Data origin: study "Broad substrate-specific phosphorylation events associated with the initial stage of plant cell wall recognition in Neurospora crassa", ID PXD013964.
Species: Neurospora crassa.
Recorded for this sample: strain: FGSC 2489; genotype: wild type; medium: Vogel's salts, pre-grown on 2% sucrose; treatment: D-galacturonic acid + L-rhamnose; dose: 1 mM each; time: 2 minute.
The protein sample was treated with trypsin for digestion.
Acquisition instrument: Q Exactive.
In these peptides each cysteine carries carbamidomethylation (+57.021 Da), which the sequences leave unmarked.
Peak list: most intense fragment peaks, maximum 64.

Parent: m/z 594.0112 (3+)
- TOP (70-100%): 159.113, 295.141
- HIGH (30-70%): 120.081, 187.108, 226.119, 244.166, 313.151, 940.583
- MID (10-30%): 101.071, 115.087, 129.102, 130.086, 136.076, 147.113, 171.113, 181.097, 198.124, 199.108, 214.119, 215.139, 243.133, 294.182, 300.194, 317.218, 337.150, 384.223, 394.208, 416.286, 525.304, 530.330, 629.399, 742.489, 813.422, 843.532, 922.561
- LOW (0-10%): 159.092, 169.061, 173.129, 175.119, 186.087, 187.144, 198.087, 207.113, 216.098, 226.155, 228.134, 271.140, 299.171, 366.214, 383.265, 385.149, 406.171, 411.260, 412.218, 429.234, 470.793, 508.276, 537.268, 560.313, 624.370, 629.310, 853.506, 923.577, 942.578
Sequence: SVLEPQSVPTLVNVGLK (99%)
Elemental formula: C80H138N20O25 | Precursor error: -1.4 ppm | Backbone bonds with an ion: 11 of 16 | Protein: Thiamine thiazole synthase (NCU06110, Q1K6I4) | Specificity: one end was not made by the enzyme | Order taken from the database: S1-V2, P5-V8, G15-L16
What each peak is: Q immonium at 101.071, y1-H2O at 129.102, y1-NH3 at 130.086, y1 at 147.113, y3^2+ at 159.113, b2 at 187.108, NVG internal at 271.140, PQS-H2O internal at 295.141, b3 at 300.194, PQS internal at 313.151, y3 at 317.218, NVGL internal at 384.223, VPTL internal at 411.260, PQSV internal at 412.218, y4 at 416.286, b4 at 429.234, y9^2+ at 470.793, b5-H2O at 508.276, PTLVN internal at 525.304, y5 at 530.330, PTLVNV internal at 624.370, y6 at 629.399, y7 at 742.489, y8 at 843.532, y9 at 940.583